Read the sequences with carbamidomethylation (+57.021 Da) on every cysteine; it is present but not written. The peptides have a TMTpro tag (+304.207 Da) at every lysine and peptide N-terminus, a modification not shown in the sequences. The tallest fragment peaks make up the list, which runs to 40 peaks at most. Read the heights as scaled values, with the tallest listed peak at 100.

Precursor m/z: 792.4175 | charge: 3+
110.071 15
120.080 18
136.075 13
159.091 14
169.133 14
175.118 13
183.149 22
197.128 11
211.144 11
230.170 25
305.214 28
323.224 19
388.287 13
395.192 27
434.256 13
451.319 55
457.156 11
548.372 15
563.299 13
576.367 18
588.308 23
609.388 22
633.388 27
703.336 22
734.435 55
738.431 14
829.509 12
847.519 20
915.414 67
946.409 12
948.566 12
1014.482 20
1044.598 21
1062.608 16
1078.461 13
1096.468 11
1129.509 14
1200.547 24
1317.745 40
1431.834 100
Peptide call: ASLGTLNTLADVPDDEVQGR
Reliability: near certain
Modified residues: only the fixed ones
Precursor mass error: +0.3 ppm
Intensity explained: 47%
Bonds covered: 12 of 19
Organism: Mus musculus
Precursor neutral mass: 2374.231 Da
Explained peaks:
mz,ion
175.12,y1
588.31,y5
703.34,y6
915.41,y8
1014.48,y9
1129.51,y10
1200.55,y11
576.37,b3
633.39,b4
734.44,b5
847.52,b6
1062.61,b8
829.51,b6-18
1044.60,b8-18
548.37,a3
169.13,VP-28 internal
197.13,VP internal
457.16,PDDE internal
305.21,cleaved tag
Likely interfering peptide: EEPPKELPPAEPVLSPLEGTK, charge 4, m/z 793.21; its peaks: y1 451.32, b2 563.30, y3 609.39, y4 738.43, y6 948.57, b7 1431.83

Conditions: The material is from Mus musculus. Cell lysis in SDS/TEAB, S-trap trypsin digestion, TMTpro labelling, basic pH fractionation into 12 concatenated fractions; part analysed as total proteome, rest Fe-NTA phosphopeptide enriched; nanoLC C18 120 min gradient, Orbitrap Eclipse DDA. Sample details: material: chondrocytes; extract: total protein (unenriched); fraction: 10. Peptides were produced with trypsin as the protease.